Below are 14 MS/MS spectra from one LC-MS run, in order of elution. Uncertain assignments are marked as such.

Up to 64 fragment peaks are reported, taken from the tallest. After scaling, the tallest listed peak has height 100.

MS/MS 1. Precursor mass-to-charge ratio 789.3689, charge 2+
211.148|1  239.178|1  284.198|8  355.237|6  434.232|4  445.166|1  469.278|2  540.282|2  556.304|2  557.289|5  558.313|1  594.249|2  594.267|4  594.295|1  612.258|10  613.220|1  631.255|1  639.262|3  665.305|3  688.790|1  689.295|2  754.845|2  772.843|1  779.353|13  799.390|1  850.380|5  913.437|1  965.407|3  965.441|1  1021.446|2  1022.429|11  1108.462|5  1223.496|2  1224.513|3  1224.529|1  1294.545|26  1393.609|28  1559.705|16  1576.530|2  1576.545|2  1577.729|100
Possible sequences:
1) AIVANSGN[Deamidated]ANAC[Carbamidomethyl]TGTR (probable, 95%)
Precursor neutral mass: 1576.723 Da
Annotated peaks:
211.148|1 [none]  239.178|1 [none]  284.198|8 [b3]  355.237|6 [b4]  434.232|4 [y4]  445.166|1 [none]  469.278|2 [b5]  540.282|2 [none]  556.304|2 [b6]  557.289|5 [none]  558.313|1 [none]  594.249|2 [none]  594.267|4 [y5]  594.295|1 [none]  612.258|10 [y12(2+)]  613.220|1 [none]  631.255|1 [none]  639.262|3 [y13-NH3(2+)]  665.305|3 [y6]  688.790|1 [y14-NH3(2+)]  689.295|2 [y14-NH3(2+) M+1]  754.845|2 [none]  772.843|1 [none]  779.353|13 [y7]  799.390|1 [b9]  850.380|5 [y8]  913.437|1 [b10]  965.407|3 [y9]  965.441|1 [none]  1021.446|2 [none]  1022.429|11 [y10]  1108.462|5 [none]  1223.496|2 [y12]  1224.513|3 [none]  1224.529|1 [none]  1294.545|26 [y13]  1393.609|28 [y14]  1559.705|16 [none]  1576.530|2 [none]  1576.545|2 [none]  1577.729|100 [precursor]

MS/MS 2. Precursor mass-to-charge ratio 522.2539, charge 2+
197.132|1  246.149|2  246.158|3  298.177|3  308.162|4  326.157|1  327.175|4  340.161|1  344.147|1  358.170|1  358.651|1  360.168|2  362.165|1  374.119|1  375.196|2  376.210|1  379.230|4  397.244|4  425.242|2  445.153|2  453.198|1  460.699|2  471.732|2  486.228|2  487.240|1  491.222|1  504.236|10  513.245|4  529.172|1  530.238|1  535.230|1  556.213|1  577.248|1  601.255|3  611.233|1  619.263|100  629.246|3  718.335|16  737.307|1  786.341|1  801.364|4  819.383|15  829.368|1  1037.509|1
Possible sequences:
1) [Glu->pyro-Glu]-EITVDEEAR (favoured, 70%)
Precursor neutral mass: 1042.493 Da
Annotated peaks:
197.132|1 [a2]  246.149|2 [none]  246.158|3 [y2]  298.177|3 [a3]  308.162|4 [b3-H2O]  326.157|1 [none]  327.175|4 [none]  340.161|1 [none]  344.147|1 [int. VDE]  358.170|1 [y3-NH3]  358.651|1 [none]  360.168|2 [none]  362.165|1 [none]  374.119|1 [int. DEE]  375.196|2 [y3]  376.210|1 [none]  379.230|4 [none]  397.244|4 [a4]  425.242|2 [b4]  445.153|2 [int. DEEA]  453.198|1 [none]  460.699|2 [none]  471.732|2 [none]  486.228|2 [y4-H2O]  487.240|1 [none]  491.222|1 [none]  504.236|10 [y4]  513.245|4 [precursor-H2O(2+)]  529.172|1 [none]  530.238|1 [none]  535.230|1 [none]  556.213|1 [none]  577.248|1 [none]  601.255|3 [y5-H2O]  611.233|1 [none]  619.263|100 [y5]  629.246|3 [none]  718.335|16 [y6]  737.307|1 [none]  786.341|1 [none]  801.364|4 [y7-H2O]  819.383|15 [y7]  829.368|1 [none]  1037.509|1 [none]

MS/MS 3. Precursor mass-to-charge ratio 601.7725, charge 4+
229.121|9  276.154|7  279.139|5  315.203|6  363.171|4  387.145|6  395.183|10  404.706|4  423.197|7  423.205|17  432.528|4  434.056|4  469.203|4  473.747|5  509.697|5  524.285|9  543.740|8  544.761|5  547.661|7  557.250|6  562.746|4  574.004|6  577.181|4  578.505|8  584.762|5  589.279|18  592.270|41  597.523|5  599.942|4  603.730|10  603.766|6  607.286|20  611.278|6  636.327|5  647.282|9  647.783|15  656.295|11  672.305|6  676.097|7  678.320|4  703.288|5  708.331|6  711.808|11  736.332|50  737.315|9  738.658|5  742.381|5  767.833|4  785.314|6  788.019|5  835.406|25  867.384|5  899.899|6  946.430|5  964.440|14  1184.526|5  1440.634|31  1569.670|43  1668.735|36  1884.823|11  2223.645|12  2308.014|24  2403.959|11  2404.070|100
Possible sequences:
1) PPPMPSEVEEQPGKDDSGHNEK (secure, 99%)
Precursor neutral mass: 2403.061 Da
Annotated peaks:
229.121|9 [none]  276.154|7 [y2]  279.139|5 [none]  315.203|6 [none]  363.171|4 [none]  387.145|6 [none]  395.183|10 [y11(3+)]  404.706|4 [none]  423.197|7 [none]  423.205|17 [b4]  432.528|4 [none]  434.056|4 [none]  469.203|4 [none]  473.747|5 [none]  509.697|5 [none]  524.285|9 [none]  543.740|8 [y10(2+)]  544.761|5 [none]  547.661|7 [none]  557.250|6 [none]  562.746|4 [none]  574.004|6 [none]  577.181|4 [none]  578.505|8 [none]  584.762|5 [none]  589.279|18 [b6-H2O]  592.270|41 [y11(2+)]  597.523|5 [precursor-NH3(4+)]  599.942|4 [y16(3+)]  603.730|10 [none]  603.766|6 [none]  607.286|20 [b6]  611.278|6 [none]  636.327|5 [none]  647.282|9 [y12-H2O(2+)]  647.783|15 [y12-NH3(2+)]  656.295|11 [y12(2+)]  672.305|6 [b19(3+)]  676.097|7 [none]  678.320|4 [none]  703.288|5 [none]  708.331|6 [a7]  711.808|11 [y13-H2O(2+)]  736.332|50 [b7]  737.315|9 [y20(3+)]  738.658|5 [none]  742.381|5 [none]  767.833|4 [none]  785.314|6 [none]  788.019|5 [none]  835.406|25 [b8]  867.384|5 [b16(2+)]  899.899|6 [none]  946.430|5 [b9-H2O]  964.440|14 [b9]  1184.526|5 [none]  1440.634|31 [y13]  1569.670|43 [y14]  1668.735|36 [y15]  1884.823|11 [y17]  2223.645|12 [none]  2308.014|24 [none]  2403.959|11 [none]  2404.070|100 [precursor]

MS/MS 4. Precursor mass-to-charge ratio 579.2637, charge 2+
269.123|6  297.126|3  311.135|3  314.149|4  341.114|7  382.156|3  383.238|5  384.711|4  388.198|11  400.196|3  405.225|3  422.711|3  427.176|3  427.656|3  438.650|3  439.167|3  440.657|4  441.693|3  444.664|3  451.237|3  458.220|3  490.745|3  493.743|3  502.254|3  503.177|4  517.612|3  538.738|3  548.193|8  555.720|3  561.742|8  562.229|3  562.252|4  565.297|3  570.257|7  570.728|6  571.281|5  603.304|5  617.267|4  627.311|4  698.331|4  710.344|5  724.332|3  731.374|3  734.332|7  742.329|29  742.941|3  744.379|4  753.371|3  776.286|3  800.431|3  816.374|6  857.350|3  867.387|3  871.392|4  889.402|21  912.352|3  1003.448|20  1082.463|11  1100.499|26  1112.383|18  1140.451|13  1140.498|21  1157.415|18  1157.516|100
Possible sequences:
1) GPNFDEDHVK (secure, 99%)
Precursor neutral mass: 1156.513 Da
Annotated peaks:
269.123|6 [b3]  297.126|3 [none]  311.135|3 [none]  314.149|4 [none]  341.114|7 [none]  382.156|3 [none]  383.238|5 [y3]  384.711|4 [none]  388.198|11 [none]  400.196|3 [none]  405.225|3 [none]  422.711|3 [none]  427.176|3 [none]  427.656|3 [none]  438.650|3 [none]  439.167|3 [none]  440.657|4 [none]  441.693|3 [none]  444.664|3 [none]  451.237|3 [none]  458.220|3 [none]  490.745|3 [none]  493.743|3 [none]  502.254|3 [none]  503.177|4 [none]  517.612|3 [none]  538.738|3 [none]  548.193|8 [none]  555.720|3 [none]  561.742|8 [none]  562.229|3 [none]  562.252|4 [none]  565.297|3 [none]  570.257|7 [precursor-H2O(2+)]  570.728|6 [none]  571.281|5 [none]  603.304|5 [none]  617.267|4 [none]  627.311|4 [y5]  698.331|4 [none]  710.344|5 [none]  724.332|3 [y6-H2O]  731.374|3 [none]  734.332|7 [none]  742.329|29 [y6]  742.941|3 [none]  744.379|4 [none]  753.371|3 [none]  776.286|3 [none]  800.431|3 [none]  816.374|6 [none]  857.350|3 [none]  867.387|3 [none]  871.392|4 [y7-H2O]  889.402|21 [y7]  912.352|3 [b8]  1003.448|20 [y8]  1082.463|11 [none]  1100.499|26 [y9]  1112.383|18 [none]  1140.451|13 [none]  1140.498|21 [none]  1157.415|18 [none]  1157.516|100 [precursor]

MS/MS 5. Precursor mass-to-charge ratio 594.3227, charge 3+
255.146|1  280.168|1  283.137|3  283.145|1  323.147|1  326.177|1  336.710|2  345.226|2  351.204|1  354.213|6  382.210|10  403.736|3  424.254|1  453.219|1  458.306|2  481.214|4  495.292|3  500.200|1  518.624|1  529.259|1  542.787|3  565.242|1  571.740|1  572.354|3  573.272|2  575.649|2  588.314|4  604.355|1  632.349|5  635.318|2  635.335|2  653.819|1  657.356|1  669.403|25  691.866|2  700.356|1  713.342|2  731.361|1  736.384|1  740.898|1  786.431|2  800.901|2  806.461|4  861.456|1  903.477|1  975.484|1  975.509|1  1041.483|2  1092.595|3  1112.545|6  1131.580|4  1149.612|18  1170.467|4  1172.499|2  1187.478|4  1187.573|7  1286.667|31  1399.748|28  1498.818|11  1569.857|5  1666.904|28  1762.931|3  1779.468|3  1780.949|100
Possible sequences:
1) GGPAVIHGTANHPNLVAR (secure, 99%)
Precursor neutral mass: 1779.946 Da
Annotated peaks:
255.146|1 [a4]  280.168|1 [none]  283.137|3 [b4]  283.145|1 [none]  323.147|1 [int. ANH]  326.177|1 [none]  336.710|2 [none]  345.226|2 [y3]  351.204|1 [none]  354.213|6 [a5]  382.210|10 [b5]  403.736|3 [y7(2+)]  424.254|1 [int. PNLV]  453.219|1 [none]  458.306|2 [y4]  481.214|4 [none]  495.292|3 [b6]  500.200|1 [none]  518.624|1 [none]  529.259|1 [none]  542.787|3 [none]  565.242|1 [none]  571.740|1 [none]  572.354|3 [y5]  573.272|2 [none]  575.649|2 [none]  588.314|4 [precursor-H2O(3+)]  604.355|1 [a7]  632.349|5 [b7]  635.318|2 [y12-NH3(2+)]  635.335|2 [none]  653.819|1 [b14-NH3(2+)]  657.356|1 [none]  669.403|25 [y6]  691.866|2 [y13-NH3(2+)]  700.356|1 [none]  713.342|2 [none]  731.361|1 [none]  736.384|1 [none]  740.898|1 [y14-H2O(2+)]  786.431|2 [none]  800.901|2 [none]  806.461|4 [y7]  861.456|1 [b10]  903.477|1 [y8-NH3]  975.484|1 [none]  975.509|1 [b11]  1041.483|2 [none]  1092.595|3 [y10]  1112.545|6 [b12]  1131.580|4 [y11-H2O]  1149.612|18 [y11]  1170.467|4 [none]  1172.499|2 [none]  1187.478|4 [none]  1187.573|7 [none]  1286.667|31 [y12]  1399.748|28 [y13]  1498.818|11 [y14]  1569.857|5 [y15]  1666.904|28 [y16]  1762.931|3 [none]  1779.468|3 [none]  1780.949|100 [precursor]

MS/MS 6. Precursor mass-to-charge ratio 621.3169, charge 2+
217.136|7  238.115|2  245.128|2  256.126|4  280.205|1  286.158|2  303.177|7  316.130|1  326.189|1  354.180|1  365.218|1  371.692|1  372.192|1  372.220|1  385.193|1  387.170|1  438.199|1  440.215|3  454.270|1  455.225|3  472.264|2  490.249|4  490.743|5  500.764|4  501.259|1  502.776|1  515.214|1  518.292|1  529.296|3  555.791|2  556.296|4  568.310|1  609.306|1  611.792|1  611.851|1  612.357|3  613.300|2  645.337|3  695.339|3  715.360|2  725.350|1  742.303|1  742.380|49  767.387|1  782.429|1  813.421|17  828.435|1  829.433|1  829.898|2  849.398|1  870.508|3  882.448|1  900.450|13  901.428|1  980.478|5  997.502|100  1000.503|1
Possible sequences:
1) MLPSAPINDQR (secure, 99%)
Precursor neutral mass: 1240.619 Da
Annotated peaks:
217.136|7 [a2]  238.115|2 [none]  245.128|2 [b2]  256.126|4 [int. PSA]  280.205|1 [none]  286.158|2 [none]  303.177|7 [y2]  316.130|1 [none]  326.189|1 [none]  354.180|1 [none]  365.218|1 [none]  371.692|1 [y6(2+)]  372.192|1 [none]  372.220|1 [none]  385.193|1 [none]  387.170|1 [none]  438.199|1 [none]  440.215|3 [int. PIND]  454.270|1 [none]  455.225|3 [none]  472.264|2 [none]  490.249|4 [y9-H2O(2+)]  490.743|5 [y9-NH3(2+)]  500.764|4 [none]  501.259|1 [none]  502.776|1 [none]  515.214|1 [y4-NH3]  518.292|1 [none]  529.296|3 [none]  555.791|2 [y10(2+)]  556.296|4 [none]  568.310|1 [none]  609.306|1 [none]  611.792|1 [none]  611.851|1 [none]  612.357|3 [none]  613.300|2 [none]  645.337|3 [y5]  695.339|3 [none]  715.360|2 [none]  725.350|1 [y6-NH3]  742.303|1 [none]  742.380|49 [y6]  767.387|1 [none]  782.429|1 [none]  813.421|17 [y7]  828.435|1 [none]  829.433|1 [none]  829.898|2 [none]  849.398|1 [none]  870.508|3 [none]  882.448|1 [y8-H2O]  900.450|13 [y8]  901.428|1 [none]  980.478|5 [y9-NH3]  997.502|100 [y9]  1000.503|1 [none]

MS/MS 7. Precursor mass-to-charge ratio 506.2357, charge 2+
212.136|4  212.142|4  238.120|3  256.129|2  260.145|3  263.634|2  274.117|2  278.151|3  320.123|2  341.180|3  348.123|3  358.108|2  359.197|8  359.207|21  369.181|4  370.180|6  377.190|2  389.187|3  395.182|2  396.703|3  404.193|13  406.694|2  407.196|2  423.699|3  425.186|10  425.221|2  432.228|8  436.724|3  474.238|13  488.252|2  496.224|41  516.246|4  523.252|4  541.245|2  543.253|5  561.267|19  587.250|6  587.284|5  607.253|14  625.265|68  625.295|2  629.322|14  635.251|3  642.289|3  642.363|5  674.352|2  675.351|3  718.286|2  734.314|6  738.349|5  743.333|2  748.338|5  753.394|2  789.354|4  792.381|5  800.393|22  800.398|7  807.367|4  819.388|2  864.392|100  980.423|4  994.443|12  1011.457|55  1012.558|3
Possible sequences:
1) FGS[Dehydrated]LEAM[Oxidation]MK (probable, 90%)
Precursor neutral mass: 1010.457 Da
Annotated peaks:
212.136|4 [none]  212.142|4 [none]  238.120|3 [none]  256.129|2 [none]  260.145|3 [none]  263.634|2 [none]  274.117|2 [b3]  278.151|3 [y2]  320.123|2 [none]  341.180|3 [none]  348.123|3 [int. EAM[Oxidation]]  358.108|2 [none]  359.197|8 [none]  359.207|21 [none]  369.181|4 [none]  370.180|6 [none]  377.190|2 [none]  389.187|3 [none]  395.182|2 [y7-H2O(2+)]  396.703|3 [none]  404.193|13 [y7(2+)]  406.694|2 [none]  407.196|2 [none]  423.699|3 [y8-H2O(2+)]  425.186|10 [y3]  425.221|2 [none]  432.228|8 [y4-CH4SO]  436.724|3 [none]  474.238|13 [none]  488.252|2 [a5]  496.224|41 [y4]  516.246|4 [b5]  523.252|4 [none]  541.245|2 [none]  543.253|5 [none]  561.267|19 [y5-CH4SO]  587.250|6 [none]  587.284|5 [b6]  607.253|14 [y5-H2O]  625.265|68 [y5]  625.295|2 [none]  629.322|14 [none]  635.251|3 [none]  642.289|3 [none]  642.363|5 [none]  674.352|2 [y6-CH4SO]  675.351|3 [none]  718.286|2 [none]  734.314|6 [b7]  738.349|5 [y6]  743.333|2 [none]  748.338|5 [none]  753.394|2 [none]  789.354|4 [y7-H2O]  792.381|5 [none]  800.393|22 [y8-CH4SO]  800.398|7 [none]  807.367|4 [y7]  819.388|2 [none]  864.392|100 [y8]  980.423|4 [none]  994.443|12 [none]  1011.457|55 [precursor]  1012.558|3 [none]

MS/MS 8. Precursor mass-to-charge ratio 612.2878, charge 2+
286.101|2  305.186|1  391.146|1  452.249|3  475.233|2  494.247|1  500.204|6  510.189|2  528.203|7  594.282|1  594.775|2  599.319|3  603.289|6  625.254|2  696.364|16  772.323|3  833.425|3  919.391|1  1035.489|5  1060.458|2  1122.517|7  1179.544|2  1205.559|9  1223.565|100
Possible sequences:
1) TSDSHPFFTGK (secure, 99%)
Precursor neutral mass: 1222.561 Da
Annotated peaks:
286.101|2 [b3-H2O]  305.186|1 [y3]  391.146|1 [b4]  452.249|3 [y4]  475.233|2 [none]  494.247|1 [none]  500.204|6 [a5]  510.189|2 [b5-H2O]  528.203|7 [b5]  594.282|1 [none]  594.775|2 [none]  599.319|3 [y5]  603.289|6 [precursor-H2O(2+)]  625.254|2 [b6]  696.364|16 [y6]  772.323|3 [b7]  833.425|3 [y7]  919.391|1 [b8]  1035.489|5 [y9]  1060.458|2 [none]  1122.517|7 [y10]  1179.544|2 [none]  1205.559|9 [none]  1223.565|100 [precursor]

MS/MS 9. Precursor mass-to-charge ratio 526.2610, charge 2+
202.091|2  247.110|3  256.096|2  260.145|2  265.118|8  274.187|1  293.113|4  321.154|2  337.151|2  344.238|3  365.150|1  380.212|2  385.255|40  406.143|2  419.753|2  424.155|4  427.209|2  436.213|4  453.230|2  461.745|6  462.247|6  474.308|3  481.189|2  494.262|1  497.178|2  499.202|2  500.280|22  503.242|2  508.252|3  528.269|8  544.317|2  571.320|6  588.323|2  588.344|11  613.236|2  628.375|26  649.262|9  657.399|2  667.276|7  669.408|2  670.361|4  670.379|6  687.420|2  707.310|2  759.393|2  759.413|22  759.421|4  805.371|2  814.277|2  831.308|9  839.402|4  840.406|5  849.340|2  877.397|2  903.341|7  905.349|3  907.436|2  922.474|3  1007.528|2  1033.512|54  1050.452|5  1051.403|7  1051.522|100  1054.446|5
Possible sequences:
1) EYMKDPIR (probable, 90%)
Precursor neutral mass: 1050.507 Da
Annotated peaks:
202.091|2 [none]  247.110|3 [none]  256.096|2 [none]  260.145|2 [none]  265.118|8 [a2]  274.187|1 [none]  293.113|4 [b2]  321.154|2 [none]  337.151|2 [none]  344.238|3 [none]  365.150|1 [none]  380.212|2 [y6(2+)]  385.255|40 [y3]  406.143|2 [b3-H2O]  419.753|2 [none]  424.155|4 [b3]  427.209|2 [none]  436.213|4 [none]  453.230|2 [y7-NH3(2+)]  461.745|6 [y7(2+)]  462.247|6 [y7(2+) M+1]  474.308|3 [none]  481.189|2 [none]  494.262|1 [none]  497.178|2 [none]  499.202|2 [none]  500.280|22 [y4]  503.242|2 [none]  508.252|3 [none]  528.269|8 [none]  544.317|2 [none]  571.320|6 [none]  588.323|2 [none]  588.344|11 [none]  613.236|2 [none]  628.375|26 [y5]  649.262|9 [b5-H2O]  657.399|2 [none]  667.276|7 [b5]  669.408|2 [none]  670.361|4 [none]  670.379|6 [none]  687.420|2 [none]  707.310|2 [none]  759.393|2 [none]  759.413|22 [none]  759.421|4 [y6]  805.371|2 [none]  814.277|2 [none]  831.308|9 [none]  839.402|4 [none]  840.406|5 [none]  849.340|2 [none]  877.397|2 [b7]  903.341|7 [none]  905.349|3 [none]  907.436|2 [none]  922.474|3 [y7]  1007.528|2 [none]  1033.512|54 [none]  1050.452|5 [none]  1051.403|7 [none]  1051.522|100 [precursor]  1054.446|5 [none]

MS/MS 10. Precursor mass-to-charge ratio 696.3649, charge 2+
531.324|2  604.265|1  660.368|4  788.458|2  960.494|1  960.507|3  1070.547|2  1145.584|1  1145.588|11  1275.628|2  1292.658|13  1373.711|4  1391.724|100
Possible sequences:
1) VFGQGDKETLAAR (secure, 99%)
Precursor neutral mass: 1390.715 Da
Annotated peaks:
531.324|2 [y5]  604.265|1 [b6]  660.368|4 [y6]  788.458|2 [y7]  960.494|1 [none]  960.507|3 [y9]  1070.547|2 [y10-H2O]  1145.584|1 [none]  1145.588|11 [y11]  1275.628|2 [y12-NH3]  1292.658|13 [y12]  1373.711|4 [none]  1391.724|100 [precursor]

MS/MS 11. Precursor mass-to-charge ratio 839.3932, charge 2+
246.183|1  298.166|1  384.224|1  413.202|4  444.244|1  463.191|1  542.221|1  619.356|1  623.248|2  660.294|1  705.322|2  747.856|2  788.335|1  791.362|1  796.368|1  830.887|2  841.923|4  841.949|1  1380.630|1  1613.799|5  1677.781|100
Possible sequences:
1) PSLDM[Oxidation]VETDEEAVVK (favoured, 75%)
Precursor neutral mass: 1676.772 Da
Annotated peaks:
246.183|1 [y2]  298.166|1 [none]  384.224|1 [none]  413.202|4 [b4]  444.244|1 [none]  463.191|1 [none]  542.221|1 [b5-H2O]  619.356|1 [none]  623.248|2 [none]  660.294|1 [none]  705.322|2 [none]  747.856|2 [none]  788.335|1 [b7]  791.362|1 [none]  796.368|1 [none]  830.887|2 [precursor-NH3(2+)]  841.923|4 [none]  841.949|1 [none]  1380.630|1 [y12]  1613.799|5 [none]  1677.781|100 [precursor]

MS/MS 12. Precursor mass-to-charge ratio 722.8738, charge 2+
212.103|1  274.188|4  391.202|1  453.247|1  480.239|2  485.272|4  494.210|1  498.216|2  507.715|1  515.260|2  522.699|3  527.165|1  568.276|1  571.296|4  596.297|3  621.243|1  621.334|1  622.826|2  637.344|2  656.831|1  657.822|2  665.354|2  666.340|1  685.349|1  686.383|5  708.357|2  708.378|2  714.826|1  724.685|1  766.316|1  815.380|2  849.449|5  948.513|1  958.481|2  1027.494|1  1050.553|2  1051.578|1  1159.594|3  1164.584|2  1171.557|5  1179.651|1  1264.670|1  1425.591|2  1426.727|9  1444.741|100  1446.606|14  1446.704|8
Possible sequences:
1) QAVDT[Dehydrated]VYPLSDVR (outside chance, 20%)
2) QAVD[Dehydrated]TVYPLSDVR (outside chance, 10%)
The doubt is over which residue is modified.
Precursor neutral mass: 1443.733 Da
Annotated peaks for the leading candidate:
212.103|1 [none]  274.188|4 [y2]  391.202|1 [none]  453.247|1 [none]  480.239|2 [none]  485.272|4 [none]  494.210|1 [none]  498.216|2 [none]  507.715|1 [none]  515.260|2 [none]  522.699|3 [none]  527.165|1 [none]  568.276|1 [none]  571.296|4 [none]  596.297|3 [b6]  621.243|1 [none]  621.334|1 [none]  622.826|2 [none]  637.344|2 [none]  656.831|1 [none]  657.822|2 [none]  665.354|2 [none]  666.340|1 [none]  685.349|1 [none]  686.383|5 [y6]  708.357|2 [none]  708.378|2 [none]  714.826|1 [none]  724.685|1 [none]  766.316|1 [none]  815.380|2 [none]  849.449|5 [y7]  948.513|1 [y8]  958.481|2 [none]  1027.494|1 [none]  1050.553|2 [none]  1051.578|1 [none]  1159.594|3 [none]  1164.584|2 [none]  1171.557|5 [b11]  1179.651|1 [none]  1264.670|1 [none]  1425.591|2 [none]  1426.727|9 [none]  1444.741|100 [precursor]  1446.606|14 [none]  1446.704|8 [none]

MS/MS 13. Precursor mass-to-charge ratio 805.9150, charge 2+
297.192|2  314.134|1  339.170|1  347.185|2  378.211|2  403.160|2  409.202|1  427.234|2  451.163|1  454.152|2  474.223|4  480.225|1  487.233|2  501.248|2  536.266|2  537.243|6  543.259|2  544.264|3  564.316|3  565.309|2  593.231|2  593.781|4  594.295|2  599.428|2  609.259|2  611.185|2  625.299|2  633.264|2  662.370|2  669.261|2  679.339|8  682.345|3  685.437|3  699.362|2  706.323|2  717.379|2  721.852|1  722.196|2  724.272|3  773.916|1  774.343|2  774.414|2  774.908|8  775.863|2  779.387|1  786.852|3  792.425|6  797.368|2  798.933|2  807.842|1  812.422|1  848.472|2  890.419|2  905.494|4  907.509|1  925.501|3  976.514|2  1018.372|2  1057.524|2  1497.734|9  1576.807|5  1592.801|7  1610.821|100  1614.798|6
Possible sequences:
1) LPNM[Oxidation]AYIIN[Deamidated]GVNFK (favoured, 75%)
Precursor neutral mass: 1609.815 Da
Annotated peaks:
297.192|2 [a3]  314.134|1 [none]  339.170|1 [none]  347.185|2 [none]  378.211|2 [none]  403.160|2 [none]  409.202|1 [none]  427.234|2 [none]  451.163|1 [none]  454.152|2 [none]  474.223|4 [none]  480.225|1 [none]  487.233|2 [none]  501.248|2 [none]  536.266|2 [none]  537.243|6 [none]  543.259|2 [b5]  544.264|3 [none]  564.316|3 [y5]  565.309|2 [none]  593.231|2 [none]  593.781|4 [none]  594.295|2 [none]  599.428|2 [none]  609.259|2 [none]  611.185|2 [none]  625.299|2 [none]  633.264|2 [none]  662.370|2 [none]  669.261|2 [none]  679.339|8 [y6]  682.345|3 [none]  685.437|3 [none]  699.362|2 [none]  706.323|2 [b6]  717.379|2 [none]  721.852|1 [none]  722.196|2 [none]  724.272|3 [none]  773.916|1 [precursor-CH4SO(2+)]  774.343|2 [none]  774.414|2 [precursor-CH4SO(2+) M+1]  774.908|8 [none]  775.863|2 [none]  779.387|1 [none]  786.852|3 [none]  792.425|6 [y7]  797.368|2 [none]  798.933|2 [none]  807.842|1 [none]  812.422|1 [none]  848.472|2 [none]  890.419|2 [none]  905.494|4 [none]  907.509|1 [none]  925.501|3 [none]  976.514|2 [none]  1018.372|2 [none]  1057.524|2 [none]  1497.734|9 [y13]  1576.807|5 [none]  1592.801|7 [none]  1610.821|100 [precursor]  1614.798|6 [none]

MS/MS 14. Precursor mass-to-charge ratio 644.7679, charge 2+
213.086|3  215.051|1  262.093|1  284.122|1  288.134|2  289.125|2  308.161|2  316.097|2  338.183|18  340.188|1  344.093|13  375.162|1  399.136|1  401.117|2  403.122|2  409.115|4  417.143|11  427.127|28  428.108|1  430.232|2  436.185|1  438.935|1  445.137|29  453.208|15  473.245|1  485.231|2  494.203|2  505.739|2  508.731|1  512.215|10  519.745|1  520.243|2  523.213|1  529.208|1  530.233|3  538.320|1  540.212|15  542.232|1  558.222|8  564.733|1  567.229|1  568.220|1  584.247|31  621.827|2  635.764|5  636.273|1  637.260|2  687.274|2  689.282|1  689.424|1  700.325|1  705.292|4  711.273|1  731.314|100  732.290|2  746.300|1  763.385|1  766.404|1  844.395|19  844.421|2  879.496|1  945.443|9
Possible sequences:
1) C[Pyro-carbamidomethyl]AETLFMDYR (favoured, 75%)
Precursor neutral mass: 1287.521 Da
Annotated peaks:
213.086|3 [none]  215.051|1 [b2]  262.093|1 [none]  284.122|1 [none]  288.134|2 [none]  289.125|2 [none]  308.161|2 [none]  316.097|2 [a3]  338.183|18 [y2]  340.188|1 [none]  344.093|13 [b3]  375.162|1 [none]  399.136|1 [none]  401.117|2 [none]  403.122|2 [none]  409.115|4 [none]  417.143|11 [a4]  427.127|28 [b4-H2O]  428.108|1 [none]  430.232|2 [none]  436.185|1 [y3-NH3]  438.935|1 [none]  445.137|29 [b4]  453.208|15 [y3]  473.245|1 [none]  485.231|2 [none]  494.203|2 [none]  505.739|2 [none]  508.731|1 [none]  512.215|10 [none]  519.745|1 [none]  520.243|2 [none]  523.213|1 [none]  529.208|1 [none]  530.233|3 [none]  538.320|1 [none]  540.212|15 [b5-H2O]  542.232|1 [none]  558.222|8 [b5]  564.733|1 [none]  567.229|1 [y4-NH3]  568.220|1 [none]  584.247|31 [y4]  621.827|2 [none]  635.764|5 [precursor-H2O(2+)]  636.273|1 [none]  637.260|2 [none]  687.274|2 [b6-H2O]  689.282|1 [none]  689.424|1 [none]  700.325|1 [none]  705.292|4 [b6]  711.273|1 [none]  731.314|100 [y5]  732.290|2 [none]  746.300|1 [none]  763.385|1 [none]  766.404|1 [none]  844.395|19 [y6]  844.421|2 [none]  879.496|1 [none]  945.443|9 [y7]

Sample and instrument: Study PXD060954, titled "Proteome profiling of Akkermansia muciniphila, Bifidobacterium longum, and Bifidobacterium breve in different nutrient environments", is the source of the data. Species of origin: Akkermansia muciniphila ATCC BAA-835. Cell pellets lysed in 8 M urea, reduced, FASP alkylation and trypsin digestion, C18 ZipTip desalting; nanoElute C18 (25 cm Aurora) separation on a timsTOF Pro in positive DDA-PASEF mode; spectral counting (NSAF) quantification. Digest: trypsin. Spectrometer: timsTOF Pro.